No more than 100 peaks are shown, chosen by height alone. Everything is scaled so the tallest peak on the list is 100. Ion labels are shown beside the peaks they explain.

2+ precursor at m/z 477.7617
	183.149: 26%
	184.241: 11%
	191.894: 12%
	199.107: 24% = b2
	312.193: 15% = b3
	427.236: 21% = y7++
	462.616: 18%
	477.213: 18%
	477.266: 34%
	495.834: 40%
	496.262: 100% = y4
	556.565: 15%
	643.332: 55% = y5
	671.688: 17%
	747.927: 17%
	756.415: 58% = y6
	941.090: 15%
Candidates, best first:
- TPLFPHSR: 0.99
Calculated mass: 953.5083 Da | Precursor error: +0.6 ppm | Share of listed intensity explained: 55% | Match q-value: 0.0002 | Protein match: Transcription termination factor Rho (rho, Q8KFQ8) | Peptide ends: one end was not made by the enzyme

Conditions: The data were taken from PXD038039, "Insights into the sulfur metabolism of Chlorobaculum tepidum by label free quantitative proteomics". Sampled organism(s): Chlorobaculum tepidum TLS. Cleaved with trypsin. Fragmented by HCD.